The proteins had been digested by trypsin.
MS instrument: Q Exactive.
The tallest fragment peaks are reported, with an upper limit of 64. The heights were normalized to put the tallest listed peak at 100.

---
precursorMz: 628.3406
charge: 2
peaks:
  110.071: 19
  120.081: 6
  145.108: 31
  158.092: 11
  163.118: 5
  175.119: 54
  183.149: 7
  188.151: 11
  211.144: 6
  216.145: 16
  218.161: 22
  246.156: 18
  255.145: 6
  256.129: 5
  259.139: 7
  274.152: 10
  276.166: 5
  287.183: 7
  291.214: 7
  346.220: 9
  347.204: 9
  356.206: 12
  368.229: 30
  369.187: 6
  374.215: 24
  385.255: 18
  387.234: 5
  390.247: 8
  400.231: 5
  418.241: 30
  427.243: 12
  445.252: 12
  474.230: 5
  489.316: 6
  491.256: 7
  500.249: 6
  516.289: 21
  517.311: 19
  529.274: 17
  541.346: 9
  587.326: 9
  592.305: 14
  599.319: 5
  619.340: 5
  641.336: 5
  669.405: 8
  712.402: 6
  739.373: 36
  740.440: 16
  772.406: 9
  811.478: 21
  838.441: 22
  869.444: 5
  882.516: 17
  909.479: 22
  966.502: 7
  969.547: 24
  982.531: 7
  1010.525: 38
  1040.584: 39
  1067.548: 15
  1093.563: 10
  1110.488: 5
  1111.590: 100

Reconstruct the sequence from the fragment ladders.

For precursor m/z 628.3406 and charge 2+: neutral mass 1254.667 Da.

y ions in order from the C-terminus, measured from water plus a proton (19.018):
y1 175.119: +156.101 = R
y2 276.166: +101.047 = T
y4 491.256: +215.090 = possibly N + T, or Q + S
y5 592.305: +101.049 = T
y6 739.373: +147.068 = F
y7 838.441: +99.068 = V
y8 909.479: +71.038 = A
y9 1010.525: +101.046 = T
From the final y ion to the whole peptide (MH+): 245.15 = T with the terminal +144.10

We read the b series from the N-terminus, starting from a proton (1.007):
b1 246.156: +245.149 = T with the terminal +144.10
b2 347.204: +101.048 = T
b3 418.241: +71.037 = A
b4 517.311: +99.070 = V

Combined: [iTRAQ4plex]-TTAVFT<215.090>TR. These steps give only the mass of each gap.

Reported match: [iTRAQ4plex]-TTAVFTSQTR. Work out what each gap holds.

Gap 215.090 -> SQ (215.091)
Total: 1254.669 Da calculated, 1254.667 Da from the precursor.

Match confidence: confident
Fragment annotation:
175.119	y1
276.166	y2
491.256	y4
592.305	y5
739.373	y6
838.441	y7
909.479	y8
1010.525	y9
246.156	b1
347.204	b2
418.241	b3
517.311	b4
158.092	y1-NH3
259.139	y2-NH3
474.230	y4-NH3
400.231	b3-H2O
218.161	a1
390.247	a3
489.316	a4
619.340	p-H2O++
120.081	F immonium
145.108	tag ion